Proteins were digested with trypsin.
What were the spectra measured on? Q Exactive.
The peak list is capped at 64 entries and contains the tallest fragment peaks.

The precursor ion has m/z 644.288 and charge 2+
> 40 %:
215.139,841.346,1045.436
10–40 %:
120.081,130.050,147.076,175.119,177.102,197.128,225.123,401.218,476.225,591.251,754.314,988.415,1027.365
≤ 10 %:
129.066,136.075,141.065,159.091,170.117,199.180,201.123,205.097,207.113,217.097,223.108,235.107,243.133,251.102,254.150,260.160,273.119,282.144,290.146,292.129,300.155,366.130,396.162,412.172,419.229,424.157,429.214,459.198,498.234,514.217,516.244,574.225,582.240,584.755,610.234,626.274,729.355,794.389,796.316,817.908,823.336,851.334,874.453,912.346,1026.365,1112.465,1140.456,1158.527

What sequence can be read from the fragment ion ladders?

The 2+ precursor ion, m/z 644.288, has neutral mass 1286.561 Da.

y ladder (C-terminus first), start = water + proton (19.018):
y1 175.119: +156.101 = R
y2 290.146: +115.027 = D
y3 476.225: +186.079 = W
y4 591.251: +115.026 = D
y5 754.314: +163.063 = Y
y6 841.346: +87.032 = S
y7 988.415: +147.069 = F
y8 1045.436: +57.021 = G
y9 1158.527: +113.091 = L/I
Subtracting the last y ion from MH+: 129.04 = E

The b series goes from the N-terminus, and its starting value is a proton (1.007):
b2 243.133: +242.126 = a mass that would fit E + L/I, or K + N
b3 300.155: +57.022 = G

Calculated mass 1286.557 Da; matched peptide ELGFSYDWDR. Note that the steps do not separate L from I.

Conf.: confident, 99%
Labelled peaks: 120.081: F immonium | 136.075: Y immonium | 159.091: W immonium | 175.119: y1 | 177.102: int. GF-CO | 205.097: int. GF | 207.113: int. FS-CO | 215.139: a2 | 217.097: int. FS-H2O | 223.108: int. SY-CO | 225.123: b2-H2O | 235.107: int. FS | 243.133: b2 | 251.102: int. SY | 273.119: y2-NH3 | 282.144: b3-H2O | 290.146: y2 | 292.129: int. GFS | 300.155: b3 | 366.130: int. SYD | 412.172: y6-H2O++ | 429.214: b4-H2O | 459.198: y3-NH3 | 476.225: y3 | 514.217: y8-H2O++ | 516.244: b5-H2O | 574.225: y4-NH3 | 591.251: y4 | 754.314: y5 | 823.336: y6-H2O | 841.346: y6 | 988.415: y7 | 1045.436: y8 | 1158.527: y9